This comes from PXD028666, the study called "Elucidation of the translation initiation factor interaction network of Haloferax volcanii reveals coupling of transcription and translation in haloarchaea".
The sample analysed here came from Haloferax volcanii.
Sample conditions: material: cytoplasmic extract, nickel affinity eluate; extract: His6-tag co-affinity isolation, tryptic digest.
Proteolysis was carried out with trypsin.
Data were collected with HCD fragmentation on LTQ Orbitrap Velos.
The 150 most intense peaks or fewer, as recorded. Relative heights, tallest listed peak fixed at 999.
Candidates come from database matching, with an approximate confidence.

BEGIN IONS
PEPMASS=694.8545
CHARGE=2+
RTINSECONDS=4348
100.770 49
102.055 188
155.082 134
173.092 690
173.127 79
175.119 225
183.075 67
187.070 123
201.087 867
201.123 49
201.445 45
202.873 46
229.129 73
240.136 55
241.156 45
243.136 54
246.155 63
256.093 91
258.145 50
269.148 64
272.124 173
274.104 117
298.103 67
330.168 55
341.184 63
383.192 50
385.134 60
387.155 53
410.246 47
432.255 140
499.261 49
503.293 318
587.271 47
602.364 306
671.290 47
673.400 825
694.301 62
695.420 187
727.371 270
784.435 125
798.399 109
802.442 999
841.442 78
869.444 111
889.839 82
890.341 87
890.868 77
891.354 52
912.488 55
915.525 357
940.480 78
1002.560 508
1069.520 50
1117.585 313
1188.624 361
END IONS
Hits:
1) AEADSLEAVASVAR: 99%
Precursor mass error: +0.1 ppm
Cleavage: one end was not made by the enzyme
Marked peaks:
| m/z | ion |
|---|---|
| 102.055 | imm E |
| 173.092 | a2+ |
| 173.127 | int SL-CO |
| 175.119 | y1+ |
| 183.075 | b2-H2O+ |
| 187.070 | int AD |
| 201.087 | b2+ |
| 201.123 | int SL |
| 229.129 | y2-NH3+ |
| 240.136 | int VAS-H2O |
| 243.136 | int LE |
| 246.155 | y2+ |
| 256.093 | int ADS-H2O |
| 258.145 | int VAS |
| 272.124 | b3+ |
| 274.104 | int ADS |
| 330.168 | int SLE |
| 387.155 | b4+ |
| 432.255 | y4+ |
| 503.293 | y5+ |
| 587.271 | b6+ |
| 602.364 | y6+ |
| 673.400 | y7+ |
| 784.435 | y8-H2O+ |
| 802.442 | y8+ |
| 915.525 | y9+ |
| 1002.560 | y10+ |
| 1117.585 | y11+ |
| 1188.624 | y12+ |